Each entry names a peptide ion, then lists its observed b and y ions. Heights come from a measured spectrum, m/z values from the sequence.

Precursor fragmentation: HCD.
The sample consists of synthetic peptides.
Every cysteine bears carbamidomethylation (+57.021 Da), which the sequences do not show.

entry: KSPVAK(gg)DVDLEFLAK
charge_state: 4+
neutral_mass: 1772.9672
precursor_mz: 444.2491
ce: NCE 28
mz;rel_int;assignment
147.113;34;y1
157.097;3;b3++
216.134;18;b2
218.150;60;y2
239.655;18;y4++
242.150;4;b5++
313.187;14;b3
331.234;40;y3
360.718;3;y6++
363.219;4;b6++
412.255;39;b4
420.732;13;b7++
470.267;4;b8++
478.302;100;y4
483.293;19;b5
527.780;36;b9++
584.322;15;b10++
607.345;57;y5
646.348;18;y10++
648.843;7;b11++
681.867;13;y11++
720.429;21;y6
725.430;7;b6
835.456;18;y7
840.457;13;b7
934.524;5;y8
939.526;4;b8
1049.551;9;y9
1054.553;5;b9

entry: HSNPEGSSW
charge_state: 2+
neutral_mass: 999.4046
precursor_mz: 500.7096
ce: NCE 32
mz;rel_int;assignment
205.097;100;y1
225.098;18;b2
292.129;53;y2
339.141;59;b3
565.225;23;y5
622.258;19;b6
709.290;13;b7
796.322;24;b8

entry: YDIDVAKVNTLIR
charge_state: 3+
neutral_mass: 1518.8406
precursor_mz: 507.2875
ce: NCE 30
mz;rel_int;assignment
175.119;10;y1
279.098;67;b2
288.203;5;y2
392.182;3;b3
401.287;6;y3
422.274;25;y7++
457.793;46;y8++
502.335;10;y4
507.209;4;b4
507.327;44;y9++
564.840;100;y10++
616.378;42;y5
621.382;95;y11++
678.896;75;y12++
715.446;55;y6
843.541;26;y7
914.578;28;y8
1013.647;4;y9
1128.674;4;y10

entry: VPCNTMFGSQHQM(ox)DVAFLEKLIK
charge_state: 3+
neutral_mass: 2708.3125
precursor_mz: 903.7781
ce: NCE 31
mz;rel_int;assignment
147.113;43;y1
197.128;70;b2
260.197;66;y2
357.159;50;b3
373.281;43;y3
471.202;30;b4
501.376;61;y4
572.250;18;b5
630.268;23;b11++
630.419;23;y5
694.298;20;b12++
794.432;43;y13++
825.329;55;b14++
858.461;25;y14++
890.571;27;y7
910.382;41;b16++
930.488;84;y16++
961.608;39;y8
983.916;25;b17++
1004.022;93;y17++
1060.677;34;y9
1069.542;45;y18++
1104.979;27;b19++
1120.066;48;y19++
1175.703;45;y10
1177.088;84;y20++
1257.103;100;y21++
1305.629;18;y22++
1322.739;50;y11
1450.797;18;y12

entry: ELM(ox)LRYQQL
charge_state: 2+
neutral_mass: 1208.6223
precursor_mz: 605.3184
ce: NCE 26
mz;rel_int;assignment
132.102;23;y1
243.134;67;b2
260.160;44;y2
390.169;23;b3
475.742;25;b7++
484.255;10;y7++
539.771;25;b8++
540.797;9;y8++
659.354;22;b5
707.383;33;y5
820.468;54;y6
822.418;19;b6
950.476;100;b7
967.503;67;y7
1078.535;20;b8